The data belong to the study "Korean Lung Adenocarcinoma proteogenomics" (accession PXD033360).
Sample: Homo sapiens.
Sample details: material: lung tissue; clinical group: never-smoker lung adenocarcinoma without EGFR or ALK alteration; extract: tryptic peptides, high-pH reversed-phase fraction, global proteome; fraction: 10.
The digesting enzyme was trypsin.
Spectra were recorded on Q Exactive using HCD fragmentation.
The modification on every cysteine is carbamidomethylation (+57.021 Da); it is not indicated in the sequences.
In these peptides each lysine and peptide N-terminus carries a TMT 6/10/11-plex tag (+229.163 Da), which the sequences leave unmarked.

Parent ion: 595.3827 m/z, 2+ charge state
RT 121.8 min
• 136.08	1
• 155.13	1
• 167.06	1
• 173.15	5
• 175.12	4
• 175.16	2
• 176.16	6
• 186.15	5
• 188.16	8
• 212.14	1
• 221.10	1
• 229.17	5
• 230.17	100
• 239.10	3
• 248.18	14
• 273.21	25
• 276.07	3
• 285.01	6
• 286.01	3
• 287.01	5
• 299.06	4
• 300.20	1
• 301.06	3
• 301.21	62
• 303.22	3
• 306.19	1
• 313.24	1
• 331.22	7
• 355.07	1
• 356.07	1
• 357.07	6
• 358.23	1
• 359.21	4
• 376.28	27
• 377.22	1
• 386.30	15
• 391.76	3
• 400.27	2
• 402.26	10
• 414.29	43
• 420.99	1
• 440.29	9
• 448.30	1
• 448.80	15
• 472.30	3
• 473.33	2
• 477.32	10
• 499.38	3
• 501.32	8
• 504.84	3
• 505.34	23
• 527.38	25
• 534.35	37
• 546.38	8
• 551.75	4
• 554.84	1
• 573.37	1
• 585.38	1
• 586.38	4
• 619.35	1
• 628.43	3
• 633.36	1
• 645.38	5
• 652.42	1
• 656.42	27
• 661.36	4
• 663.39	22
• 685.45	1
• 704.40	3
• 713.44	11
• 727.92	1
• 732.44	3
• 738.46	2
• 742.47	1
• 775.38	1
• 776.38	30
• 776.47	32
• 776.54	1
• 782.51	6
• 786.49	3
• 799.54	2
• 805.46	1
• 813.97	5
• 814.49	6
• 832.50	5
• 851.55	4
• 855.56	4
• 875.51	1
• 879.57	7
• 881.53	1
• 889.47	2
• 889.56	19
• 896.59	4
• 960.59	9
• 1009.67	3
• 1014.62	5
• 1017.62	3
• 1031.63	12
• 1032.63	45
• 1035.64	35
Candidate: AILEGTK (99%)
Modifications: only the fixed ones; Calculated monoisotopic mass: 1188.7484 Da; Bond coverage: 6 of 6; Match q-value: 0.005; Protein's organism: Homo sapiens; Measured neutral mass: 1188.751 Da; Order not shown by the fragments: none
Matched peaks:
m/z 230.17: intact tag
m/z 273.21: a1
m/z 301.21: b1
m/z 376.28: y1
m/z 386.30: a2
m/z 414.29: b2
m/z 477.32: y2
m/z 499.38: a3
m/z 527.38: b3
m/z 534.35: y3
m/z 586.38: prec-H2O++
m/z 628.43: a4
m/z 645.38: y4-H2O
m/z 656.42: b4
m/z 663.39: y4
m/z 713.44: b5
m/z 776.47: y5
m/z 786.49: a6
m/z 814.49: b6
m/z 889.56: y6